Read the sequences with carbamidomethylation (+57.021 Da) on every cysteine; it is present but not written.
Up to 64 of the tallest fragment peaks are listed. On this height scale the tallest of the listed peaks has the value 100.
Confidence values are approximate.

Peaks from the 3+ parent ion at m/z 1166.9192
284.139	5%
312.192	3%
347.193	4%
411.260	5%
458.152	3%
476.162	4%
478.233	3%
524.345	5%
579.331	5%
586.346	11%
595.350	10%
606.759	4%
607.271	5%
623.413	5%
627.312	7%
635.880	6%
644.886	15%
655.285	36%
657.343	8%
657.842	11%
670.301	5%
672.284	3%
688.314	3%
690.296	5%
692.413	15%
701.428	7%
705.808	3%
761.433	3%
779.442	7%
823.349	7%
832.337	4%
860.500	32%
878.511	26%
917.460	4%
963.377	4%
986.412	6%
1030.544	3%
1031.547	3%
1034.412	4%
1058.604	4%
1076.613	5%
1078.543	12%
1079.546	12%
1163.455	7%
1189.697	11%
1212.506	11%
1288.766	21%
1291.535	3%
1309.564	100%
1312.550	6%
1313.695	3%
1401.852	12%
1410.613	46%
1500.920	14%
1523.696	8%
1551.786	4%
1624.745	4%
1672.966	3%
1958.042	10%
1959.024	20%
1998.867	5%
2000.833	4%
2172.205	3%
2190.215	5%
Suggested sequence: NILTHISVPTLVLVGDSDTITPPEYSEEMAEK
Assignment confidence: highly likely, 90%
PTMs: none
Calculated mass: 3497.7487 Da
Matched intensity: 75%
Bond coverage: 20 of 31
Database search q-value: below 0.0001
Species: Photorhabdus laumondii
Neutral mass: 3497.736 Da
Residues whose order the peaks leave open: N1-H5, P9-T10, G15-D16, S17-D18, P23-E24, S26-E27, A30-K32
What each peak is:
y(11)+: 1309.56
y(12)+: 1410.61
y(11)++: 655.29
b(8)-H2O+: 860.50
b(8)+: 878.51
b(12)+: 1288.77
b(6)+: 692.41
b(12)++: 644.89
b(14)+: 1500.92
b(13)+: 1401.85
y(10)+: 1212.51
b(11)+: 1189.70
b(11)-H2O++: 586.35
b(11)++: 595.35
y(13)+: 1523.70
b(13)++: 701.43
b(7)+: 779.44
y(7)+: 823.35
b(12)-H2O++: 635.88
y(8)+: 986.41
y(5)+: 607.27
int VPTL: 411.26
y(18)+: 1998.87
int PTLVLV: 623.41
int PTLVL: 524.35
b(5)+: 579.33
b(21)+: 2190.22
b(10)+: 1076.61
y(14)+: 1624.75
y(10)++: 606.76
y(3)+: 347.19
b(10)-H2O+: 1058.60
b(21)-H2O+: 2172.21
b(7)-H2O+: 761.43
int PTL: 312.19
b(16)+: 1672.97
y(12)++: 705.81
y(4)+: 478.23

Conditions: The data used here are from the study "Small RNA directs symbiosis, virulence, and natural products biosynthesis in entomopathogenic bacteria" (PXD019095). The sample was sourced from Photorhabdus laumondii. The proteins were cleaved with trypsin. Mass spectrometer: Q Exactive.